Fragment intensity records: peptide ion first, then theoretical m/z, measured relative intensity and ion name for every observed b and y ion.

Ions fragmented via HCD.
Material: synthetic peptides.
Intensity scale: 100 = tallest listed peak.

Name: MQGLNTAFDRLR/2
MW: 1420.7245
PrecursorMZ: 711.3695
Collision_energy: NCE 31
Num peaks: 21
175.119 62 y1
260.106 59 b2
288.203 29 y2
317.128 66 b3
430.212 15 b4
439.746 15 y7 2+
444.304 100 y3
496.767 6 y8 2+
544.255 9 b5
553.309 18 y9 2+
559.331 5 y4
581.820 48 y10 2+
645.849 34 y11 2+
706.399 7 y5
716.340 4 b7
777.437 11 y6
878.484 13 y7
978.435 21 b9
1134.536 16 b10
1162.633 9 y10
1247.620 19 b11

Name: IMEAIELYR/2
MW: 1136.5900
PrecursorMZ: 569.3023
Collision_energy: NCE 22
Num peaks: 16
175.119 4 y1
245.132 54 b2
338.182 9 y2
374.174 17 b3
445.212 17 b4
447.240 5 y7 2+
451.266 9 y3
512.760 14 y8 2+
558.296 9 b5
580.309 32 y4
687.338 3 b6
693.393 23 y5
764.430 31 y6
800.422 2 b7
893.473 100 y7
1024.513 17 y8

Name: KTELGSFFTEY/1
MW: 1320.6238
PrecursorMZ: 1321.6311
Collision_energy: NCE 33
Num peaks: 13
230.150 13 b2
311.124 7 y2
359.193 17 b3
412.171 5 y3
472.277 32 b4
529.298 31 b5
559.240 6 y4
616.330 49 b6
763.398 92 b7
910.467 100 b8
963.446 12 y8
1011.515 48 b9
1140.557 68 b10

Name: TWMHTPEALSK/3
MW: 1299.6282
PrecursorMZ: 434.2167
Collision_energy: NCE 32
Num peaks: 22
147.113 43 y1
234.145 75 y2
278.620 9 b4 2+
288.134 36 b2
322.684 30 y6 2+
329.144 3 b5 2+
347.229 21 y3
373.208 2 y7 2+
377.671 1 b6 2+
418.266 43 y4
419.175 2 b3
441.738 34 y8 2+
507.258 14 y9 2+
547.309 18 y5
556.234 15 b4
600.298 6 y10 2+
644.361 100 y6
657.281 6 b5
745.409 49 y7
882.468 14 y8
954.414 2 b8
1013.508 2 y9

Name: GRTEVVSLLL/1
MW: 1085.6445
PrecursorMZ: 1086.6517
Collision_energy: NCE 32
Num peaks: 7
214.130 35 b2
444.220 83 b4
543.289 43 b5
642.357 57 b6
729.389 26 b7
842.473 70 b8
955.557 100 b9

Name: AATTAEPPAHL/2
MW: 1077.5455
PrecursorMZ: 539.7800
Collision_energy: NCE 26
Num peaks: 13
143.081 11 b2
244.129 12 b3
269.161 15 y2
345.177 7 b4
416.214 10 b5
437.251 9 y4
468.743 18 y9 2+
534.303 100 y5
545.257 7 b6
663.346 14 y6
734.383 31 y7
835.431 27 y8
936.479 8 y9